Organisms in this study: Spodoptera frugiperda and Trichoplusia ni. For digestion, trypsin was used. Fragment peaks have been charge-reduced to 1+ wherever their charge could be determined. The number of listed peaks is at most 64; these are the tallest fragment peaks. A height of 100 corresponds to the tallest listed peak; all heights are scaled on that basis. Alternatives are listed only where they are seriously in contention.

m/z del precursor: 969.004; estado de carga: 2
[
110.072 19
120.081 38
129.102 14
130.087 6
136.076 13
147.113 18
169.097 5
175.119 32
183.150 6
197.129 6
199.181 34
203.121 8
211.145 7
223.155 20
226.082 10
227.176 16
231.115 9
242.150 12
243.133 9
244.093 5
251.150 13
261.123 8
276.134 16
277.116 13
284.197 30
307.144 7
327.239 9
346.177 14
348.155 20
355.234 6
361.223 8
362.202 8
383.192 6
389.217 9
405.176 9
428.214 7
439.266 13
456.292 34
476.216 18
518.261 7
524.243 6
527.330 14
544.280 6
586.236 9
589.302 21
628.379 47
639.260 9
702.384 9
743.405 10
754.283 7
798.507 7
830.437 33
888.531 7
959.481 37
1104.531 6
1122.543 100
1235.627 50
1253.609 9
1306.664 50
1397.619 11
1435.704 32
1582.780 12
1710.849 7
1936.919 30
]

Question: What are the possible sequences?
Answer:
1. LIGAFEAIYESDTAPALR [99%]

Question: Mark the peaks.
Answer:
120.081 → imm F
136.076 → imm Y
169.097 → int(AP)
175.119 → y1
199.181 → a2
227.176 → b2
242.150 → int(IGA)
276.134 → int(GAF)
277.116 → int(FE)
284.197 → b3
327.239 → a4
348.155 → int(AFE)
355.234 → b4
389.217 → int(IGAF)
405.176 → int(GAFE)
439.266 → y4-17
456.292 → y4
527.330 → y5
628.379 → y6
702.384 → b7
743.405 → y7
830.437 → y8
959.481 → y9
1104.531 → y10-18
1122.543 → y10
1235.627 → y11
1306.664 → y12
1435.704 → y13
1582.780 → y14
1710.849 → y16

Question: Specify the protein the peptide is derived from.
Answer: Exportin-4 (LOC118276444, A0A9R0DF11, Spodoptera frugiperda), residues 242 to 259 (shared; other genes: 1).